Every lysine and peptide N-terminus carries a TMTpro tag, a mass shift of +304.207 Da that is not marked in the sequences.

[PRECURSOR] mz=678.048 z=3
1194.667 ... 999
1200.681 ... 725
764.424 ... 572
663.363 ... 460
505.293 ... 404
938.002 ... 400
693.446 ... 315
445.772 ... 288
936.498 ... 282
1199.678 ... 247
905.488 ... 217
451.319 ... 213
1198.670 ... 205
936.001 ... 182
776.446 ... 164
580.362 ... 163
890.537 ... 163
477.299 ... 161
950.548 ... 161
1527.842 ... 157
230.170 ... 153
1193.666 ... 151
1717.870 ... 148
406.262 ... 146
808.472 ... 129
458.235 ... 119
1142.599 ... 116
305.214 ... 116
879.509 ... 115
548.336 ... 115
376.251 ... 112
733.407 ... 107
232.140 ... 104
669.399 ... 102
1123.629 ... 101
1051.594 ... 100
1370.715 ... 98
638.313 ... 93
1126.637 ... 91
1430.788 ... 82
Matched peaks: 232.140 = y_2+, 305.214 = tag ion, 376.251 = b_1+, 445.772 = y_5++, 458.235 = y_4+, 477.299 = a_2+, 505.293 = b_2+, 638.313 = internal PPTNLD, 764.424 = y_11++, 890.537 = y_5+, 1142.599 = b_8+, 1430.788 = y_10+, 1527.842 = y_11+
Rank 1: AEPPTNLDKPEGR (near certain)
Modifications: only the fixed ones; Elemental formula: C76[13C]14H148N20[15N]4O28; Intensity explained: 28%; Backbone bonds with an ion: 6 of 12; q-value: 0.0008; Residues whose order the peaks leave open: P4-D8, P10-E11, G12-R13

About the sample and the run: The proteins underwent trypsin digestion. MS/MS acquired on Orbitrap Fusion Lumos.